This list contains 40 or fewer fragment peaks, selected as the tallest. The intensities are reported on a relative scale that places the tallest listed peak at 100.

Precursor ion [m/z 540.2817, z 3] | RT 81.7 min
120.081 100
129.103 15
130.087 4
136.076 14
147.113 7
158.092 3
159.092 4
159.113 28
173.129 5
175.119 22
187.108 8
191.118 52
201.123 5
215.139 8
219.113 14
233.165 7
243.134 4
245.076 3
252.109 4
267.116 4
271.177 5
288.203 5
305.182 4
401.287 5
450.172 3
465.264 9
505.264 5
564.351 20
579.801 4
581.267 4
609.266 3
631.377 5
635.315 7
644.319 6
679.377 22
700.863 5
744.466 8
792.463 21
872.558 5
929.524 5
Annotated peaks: 120.08 = imm F, 191.12 = a2+, 679.38 = y5+, 175.12 = y1+, 792.46 = y6+, 564.35 = y4+, 136.08 = imm Y, 219.11 = b2+, 465.26 = y7++, 215.14 = int(LE-CO), 635.32 = y10-H2O++, 644.32 = y10++, 288.20 = y2+, 929.52 = y7+, 401.29 = y3+, 271.18 = y2-NH3+, 700.86 = y11++, 505.26 = int(LDYI), 243.13 = int(LE), 579.80 = y9++, 252.11 = int(NH), 245.08 = int(ED), 158.09 = y1-NH3+
What it could be: {"AFLEDNHLDYIIR": "confident, 99%"}
Modified residues: none | Elemental formula: C74H111N19O22 | Cleavages seen: 10 of 12 | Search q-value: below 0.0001 | Protein's organism: Felis catus | Observed mass: 1617.823 Da | Order not shown by the fragments: A1-F2, D5-N6

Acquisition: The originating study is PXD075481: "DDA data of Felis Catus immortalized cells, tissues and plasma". Taxon: Felis catus. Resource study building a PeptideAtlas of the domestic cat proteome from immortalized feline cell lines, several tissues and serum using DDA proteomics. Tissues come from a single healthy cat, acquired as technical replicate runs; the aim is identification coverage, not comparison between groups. Proteolysis was carried out with trypsin. Acquisition details: instrument Q Exactive HF, fragmentation HCD.